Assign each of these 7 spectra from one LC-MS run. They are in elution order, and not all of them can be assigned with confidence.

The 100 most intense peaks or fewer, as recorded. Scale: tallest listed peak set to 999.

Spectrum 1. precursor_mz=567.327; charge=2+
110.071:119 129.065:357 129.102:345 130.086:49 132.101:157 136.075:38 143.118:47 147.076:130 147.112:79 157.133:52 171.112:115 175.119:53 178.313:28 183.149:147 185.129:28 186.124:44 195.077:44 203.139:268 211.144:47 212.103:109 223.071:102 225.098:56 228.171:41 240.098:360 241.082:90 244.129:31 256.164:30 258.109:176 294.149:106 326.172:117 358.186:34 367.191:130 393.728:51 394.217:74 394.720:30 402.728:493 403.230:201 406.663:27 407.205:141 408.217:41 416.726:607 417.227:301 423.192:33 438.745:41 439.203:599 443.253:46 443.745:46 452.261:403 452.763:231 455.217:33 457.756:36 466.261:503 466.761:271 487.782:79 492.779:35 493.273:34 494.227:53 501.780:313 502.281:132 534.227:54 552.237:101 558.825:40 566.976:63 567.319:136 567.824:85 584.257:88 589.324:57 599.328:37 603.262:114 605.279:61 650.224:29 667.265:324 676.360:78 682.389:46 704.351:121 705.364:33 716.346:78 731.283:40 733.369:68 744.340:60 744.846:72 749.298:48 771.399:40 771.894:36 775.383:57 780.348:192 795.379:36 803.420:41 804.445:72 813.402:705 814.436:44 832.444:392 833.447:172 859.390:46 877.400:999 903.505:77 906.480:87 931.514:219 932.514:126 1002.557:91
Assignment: KVSHHSGVVAL (99%)
What each peak is:
- imm H, 110.071
- y1+, 132.101
- y2-H2O+, 185.129
- y2+, 203.139
- b2-NH3+, 211.144
- b2+, 228.171
- SGV internal, 244.129
- GVV internal, 256.164
- b7-H2O++, 358.186
- b7++, 367.191
- b8-NH3++, 408.217
- b8++, 416.726
- b8++ iso1, 417.227
- b4+, 452.261
- b9++, 466.261
- b9++ iso1, 466.761
- b10-H2O++, 492.779
- b10++, 501.780
- b10++ iso1, 502.281
- b5+, 589.324
- b6+, 676.360
- y7+, 682.389
- b7-NH3+, 716.346
- b7+, 733.369
- a8+, 804.445
- b8-H2O+, 814.436
- b8+, 832.444
- b8+ iso1, 833.447
- y9+, 906.480
- b9+, 931.514
- b9+ iso1, 932.514
- b10+, 1002.557

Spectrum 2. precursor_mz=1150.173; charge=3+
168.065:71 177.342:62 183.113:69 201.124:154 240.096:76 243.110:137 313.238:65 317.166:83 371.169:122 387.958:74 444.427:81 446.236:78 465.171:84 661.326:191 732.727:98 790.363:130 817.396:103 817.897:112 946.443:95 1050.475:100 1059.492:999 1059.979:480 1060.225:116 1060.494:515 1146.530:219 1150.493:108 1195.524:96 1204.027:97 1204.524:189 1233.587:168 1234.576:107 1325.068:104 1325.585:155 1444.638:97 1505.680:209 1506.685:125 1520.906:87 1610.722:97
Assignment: EVAENQQNQSSDPEEEKGSQSSPTAESQSSPR via the M+1 peak (45%); alternatively EVAEN[+0.9840]QQNQSSDPEEEKGSQSSPTAESQSSPR (25%); alternatively EVAENQQN[+0.9840]QSSDPEEEKGSQSSPTAESQSSPR (5%); alternatively EVAENQQ[+0.9840]NQSSDPEEEKGSQSSPTAESQSSPR (5%)
A deamidated peptide is hard to tell from a heavier isotope of the unmodified one.
What each peak is (first sequence):
- a2+, 201.124
- NQ internal, 243.110
- NQQ internal, 371.169
- y4+, 446.236
- y6+, 661.326
- y7+, 790.363
- y16++, 817.396
- y16++ iso1, 817.897
- y18++, 946.443
- y20-H2O++, 1050.475
- y10+, 1059.492
- y10+ iso1, 1060.494
- y11+, 1146.530
- y23-NH3++, 1195.524
- y23++, 1204.027
- y23++ iso1, 1204.524
- y12+, 1233.587
- y25++, 1325.068
- y27-NH3++, 1444.638
- y15+, 1505.680
- y15+ iso1, 1506.685

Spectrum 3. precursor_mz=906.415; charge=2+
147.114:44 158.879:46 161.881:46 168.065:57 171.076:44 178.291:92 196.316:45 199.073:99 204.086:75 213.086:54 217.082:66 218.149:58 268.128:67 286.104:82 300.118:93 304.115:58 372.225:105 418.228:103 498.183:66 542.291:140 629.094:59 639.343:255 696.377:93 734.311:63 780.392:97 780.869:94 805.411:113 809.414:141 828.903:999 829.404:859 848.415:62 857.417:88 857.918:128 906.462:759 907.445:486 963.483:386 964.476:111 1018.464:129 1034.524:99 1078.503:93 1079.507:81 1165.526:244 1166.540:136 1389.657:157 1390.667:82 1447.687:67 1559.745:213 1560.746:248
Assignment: ETSESLSN[+0.9840]GTSSNVEAAK (80%)
What each peak is:
- y1+, 147.114
- b2-H2O+, 213.086
- y2+, 218.149
- SES-H2O internal, 286.104
- b3-H2O+, 300.118
- SES internal, 304.115
- y4+, 418.228
- b7+, 734.311
- y8+, 805.411
- y10+, 963.483
- y11+, 1078.503
- y11+ iso1, 1079.507
- y12+, 1165.526

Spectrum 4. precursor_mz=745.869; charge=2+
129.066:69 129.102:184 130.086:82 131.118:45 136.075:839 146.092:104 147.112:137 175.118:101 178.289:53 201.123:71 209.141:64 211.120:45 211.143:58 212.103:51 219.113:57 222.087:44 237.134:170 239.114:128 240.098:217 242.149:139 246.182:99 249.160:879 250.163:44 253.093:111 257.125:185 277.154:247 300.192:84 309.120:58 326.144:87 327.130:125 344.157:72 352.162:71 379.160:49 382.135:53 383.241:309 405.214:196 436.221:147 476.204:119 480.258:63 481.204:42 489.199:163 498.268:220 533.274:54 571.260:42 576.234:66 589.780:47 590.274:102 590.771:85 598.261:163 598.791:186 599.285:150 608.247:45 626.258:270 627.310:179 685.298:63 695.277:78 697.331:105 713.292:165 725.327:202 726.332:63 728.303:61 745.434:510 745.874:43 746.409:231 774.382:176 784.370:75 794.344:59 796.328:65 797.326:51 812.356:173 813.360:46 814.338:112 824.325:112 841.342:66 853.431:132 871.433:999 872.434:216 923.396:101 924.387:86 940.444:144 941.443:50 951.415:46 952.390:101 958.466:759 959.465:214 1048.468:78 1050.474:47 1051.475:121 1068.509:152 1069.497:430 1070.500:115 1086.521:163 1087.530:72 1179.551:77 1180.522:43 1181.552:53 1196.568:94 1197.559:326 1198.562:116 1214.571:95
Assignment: YLQQSPFEDHVK (99%)
What each peak is:
- y1-H2O+, 129.102
- y1-NH3+, 130.086
- imm Y, 136.075
- y1+, 147.112
- HV-CO internal, 209.141
- HV internal, 237.134
- LQ internal, 242.149
- y2+, 246.182
- a2+, 249.160
- a2+ iso1, 250.163
- DH internal, 253.093
- QQ internal, 257.125
- b2+, 277.154
- QQS-H2O internal, 326.144
- QQS internal, 344.157
- DHV internal, 352.162
- EDH internal, 382.135
- y3+, 383.241
- b3+, 405.214
- y7++, 436.221
- y4-H2O+, 480.258
- EDHV internal, 481.204
- PFED internal, 489.199
- y4+, 498.268
- b4+, 533.274
- y10-H2O++, 598.791
- y10-NH3++, 599.285
- PFEDH internal, 626.258
- y5+, 627.310
- PFEDHV internal, 725.327
- PFEDHV internal iso1, 726.332
- y6+, 774.382
- y7-H2O+, 853.431
- y7+, 871.433
- y7+ iso1, 872.434
- y8+, 958.466
- y8+ iso1, 959.465
- y9-H2O+, 1068.509
- y9-NH3+, 1069.497
- y9-NH3+ iso1, 1070.500
- y9+, 1086.521
- y9+ iso1, 1087.530
- y10-H2O+, 1196.568
- y10-NH3+, 1197.559
- y10-NH3+ iso1, 1198.562
- y10+, 1214.571

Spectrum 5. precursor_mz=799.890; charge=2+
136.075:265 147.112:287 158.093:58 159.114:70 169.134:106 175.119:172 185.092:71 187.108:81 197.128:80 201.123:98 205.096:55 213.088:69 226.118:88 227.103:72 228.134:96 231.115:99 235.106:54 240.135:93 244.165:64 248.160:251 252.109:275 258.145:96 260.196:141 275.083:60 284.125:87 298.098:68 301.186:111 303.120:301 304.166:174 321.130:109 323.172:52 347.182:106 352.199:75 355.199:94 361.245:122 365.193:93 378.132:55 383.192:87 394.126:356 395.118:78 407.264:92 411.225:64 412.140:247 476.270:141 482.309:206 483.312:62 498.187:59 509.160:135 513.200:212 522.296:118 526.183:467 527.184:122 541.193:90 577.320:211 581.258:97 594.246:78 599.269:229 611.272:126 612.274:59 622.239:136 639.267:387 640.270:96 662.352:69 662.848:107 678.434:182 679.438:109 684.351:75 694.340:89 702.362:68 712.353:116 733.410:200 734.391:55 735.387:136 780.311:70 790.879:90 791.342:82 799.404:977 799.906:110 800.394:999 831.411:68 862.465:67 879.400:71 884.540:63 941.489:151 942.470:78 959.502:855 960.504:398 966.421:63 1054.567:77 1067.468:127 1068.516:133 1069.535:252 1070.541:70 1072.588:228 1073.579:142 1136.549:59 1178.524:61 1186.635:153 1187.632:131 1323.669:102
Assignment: NC[+57.0215]HNLPEGVTDLTK via the M+1 peak (99%)
What each peak is:
- y1+, 147.112
- GVT-H2O internal, 240.135
- y2+, 248.160
- GVT internal, 258.145
- b2+, 275.083
- PEG internal, 284.125
- y3+, 361.245
- HNL internal, 365.193
- PEGV internal, 383.192
- b3-H2O+, 394.126
- b3-NH3+, 395.118
- b3+, 412.140
- y4+, 476.270
- a4+, 498.187
- b4-NH3+, 509.160
- b4+, 526.183
- b4+ iso1, 527.184
- y5+, 577.320
- PEGVTD internal, 599.269
- a5+, 611.272
- a5+ iso1, 612.274
- b5-NH3+, 622.239
- b5+, 639.267
- b5+ iso1, 640.270
- y12++, 662.352
- y12++ iso1, 662.848
- y7+, 733.410
- precursor-NH3++, 790.879
- y9-H2O+, 941.489
- y9-NH3+, 942.470
- y9+, 959.502
- y9+ iso1, 960.504
- y10-H2O+, 1054.567
- y10+, 1072.588
- y11+, 1186.635
- y11+ iso1, 1187.632

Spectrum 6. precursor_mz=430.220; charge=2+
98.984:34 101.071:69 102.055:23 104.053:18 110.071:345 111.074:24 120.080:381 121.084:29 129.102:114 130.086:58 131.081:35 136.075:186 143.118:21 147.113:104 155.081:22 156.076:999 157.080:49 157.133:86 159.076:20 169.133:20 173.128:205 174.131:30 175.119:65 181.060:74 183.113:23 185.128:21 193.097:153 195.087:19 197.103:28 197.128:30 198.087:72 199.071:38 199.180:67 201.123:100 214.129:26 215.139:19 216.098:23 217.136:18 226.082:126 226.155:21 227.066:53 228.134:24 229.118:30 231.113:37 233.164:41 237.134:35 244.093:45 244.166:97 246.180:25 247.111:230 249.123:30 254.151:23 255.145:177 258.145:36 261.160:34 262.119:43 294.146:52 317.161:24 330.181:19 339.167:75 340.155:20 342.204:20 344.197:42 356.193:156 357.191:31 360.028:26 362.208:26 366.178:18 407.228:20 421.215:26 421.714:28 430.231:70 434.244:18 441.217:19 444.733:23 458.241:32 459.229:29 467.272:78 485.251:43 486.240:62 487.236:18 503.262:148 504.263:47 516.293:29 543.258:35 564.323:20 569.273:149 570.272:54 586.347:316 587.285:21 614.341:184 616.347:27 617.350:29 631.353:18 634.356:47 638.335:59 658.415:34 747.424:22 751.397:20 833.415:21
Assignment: QDLFTVH (98%)
What each peak is:
- a1+, 101.071
- imm H, 110.071
- imm H iso1, 111.074
- imm F, 120.080
- imm F iso1, 121.084
- y1+, 156.076
- y1+ iso1, 157.080
- TV-CO internal, 173.128
- TV-CO internal iso1, 174.131
- TV-H2O internal, 183.113
- TV internal, 201.123
- a2+, 216.098
- b2-H2O+, 226.082
- b2-NH3+, 227.066
- DL internal, 229.118
- FT-H2O internal, 231.113
- LF-CO internal, 233.164
- y2-H2O+, 237.134
- b2+, 244.093
- FT internal, 249.123
- y2+, 255.145
- LF internal, 261.160
- b3-H2O+, 339.167
- LFT-H2O internal, 344.197
- y3+, 356.193
- LFT internal, 362.208
- precursor-H2O++, 421.215
- precursor-H2O++ iso1, 421.714
- y4-H2O+, 485.251
- b4-H2O+, 486.240
- y4+, 503.262
- y4+ iso1, 504.263
- b5-H2O+, 587.285
- y5+, 616.347

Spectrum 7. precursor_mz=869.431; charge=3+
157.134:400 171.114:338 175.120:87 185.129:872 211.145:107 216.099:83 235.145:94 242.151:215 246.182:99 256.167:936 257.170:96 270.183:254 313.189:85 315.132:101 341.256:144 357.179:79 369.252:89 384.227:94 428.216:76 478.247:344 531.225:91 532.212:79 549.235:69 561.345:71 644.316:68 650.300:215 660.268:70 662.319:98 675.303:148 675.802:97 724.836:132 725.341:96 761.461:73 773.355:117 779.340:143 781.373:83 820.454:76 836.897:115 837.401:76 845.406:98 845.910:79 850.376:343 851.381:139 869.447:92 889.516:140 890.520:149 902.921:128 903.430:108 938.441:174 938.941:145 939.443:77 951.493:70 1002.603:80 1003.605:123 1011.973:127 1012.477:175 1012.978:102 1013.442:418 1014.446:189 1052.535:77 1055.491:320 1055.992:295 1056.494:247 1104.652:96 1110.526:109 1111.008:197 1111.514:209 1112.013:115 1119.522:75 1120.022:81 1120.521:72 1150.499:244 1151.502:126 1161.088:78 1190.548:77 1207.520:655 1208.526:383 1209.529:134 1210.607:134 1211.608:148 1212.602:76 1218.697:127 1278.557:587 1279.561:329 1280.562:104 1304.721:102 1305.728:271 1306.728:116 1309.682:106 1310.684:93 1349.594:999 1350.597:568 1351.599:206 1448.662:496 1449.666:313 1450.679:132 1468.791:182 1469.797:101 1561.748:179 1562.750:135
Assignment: IAALQSFADQLVAAGHYAEGDICSR (99%)
What each peak is:
- a2+, 157.134
- VA internal, 171.114
- y1+, 175.120
- b2+, 185.129
- QS internal, 216.099
- LQ internal, 242.151
- b3+, 256.167
- b3+ iso1, 257.170
- ALQ internal, 313.189
- ADQ internal, 315.132
- a4+, 341.256
- DQL internal, 357.179
- b4+, 369.252
- AALQ internal, 384.227
- ADQL internal, 428.216
- y4+, 478.247
- y6+, 650.300
- y13++, 675.303
- y13++ iso1, 675.802
- y14++, 724.836
- y14++ iso1, 725.341
- y7+, 779.340
- y15++, 781.373
- y16-NH3++, 836.897
- y16-NH3++ iso1, 837.401
- y16++, 845.406
- y16++ iso1, 845.910
- y8+, 850.376
- y8+ iso1, 851.381
- y17++, 902.921
- y17++ iso1, 903.430
- y18++, 938.441
- y18++ iso1, 938.941
- y18++ iso2, 939.443
- y19++, 1011.973
- y19++ iso1, 1012.477
- y19++ iso2, 1012.978
- y9+, 1013.442
- y9+ iso1, 1014.446
- y20++, 1055.491
- y20++ iso1, 1055.992
- y20++ iso2, 1056.494
- y21-NH3++, 1111.008
- y21-NH3++ iso1, 1111.514
- y21-NH3++ iso2, 1112.013
- y21++, 1119.522
- y21++ iso1, 1120.022
- y21++ iso2, 1120.521
- y10+, 1150.499
- y10+ iso1, 1151.502
- y11+, 1207.520
- y11+ iso1, 1208.526
- y11+ iso2, 1209.529
- y12+, 1278.557
- y12+ iso1, 1279.561
- y12+ iso2, 1280.562
- y13+, 1349.594
- y13+ iso1, 1350.597
- y13+ iso2, 1351.599
- y14+, 1448.662
- y14+ iso1, 1449.666
- y14+ iso2, 1450.679
- y15+, 1561.748
- y15+ iso1, 1562.750

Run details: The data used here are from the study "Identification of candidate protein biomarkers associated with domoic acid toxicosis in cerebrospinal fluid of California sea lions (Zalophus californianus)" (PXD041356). The sample was obtained from Zalophus californianus. The sample: material: cerebrospinal fluid; setting: stranded animals in rehabilitation, collected post-mortem. Proteolysis: trypsin. Instrument = Orbitrap Fusion Lumos.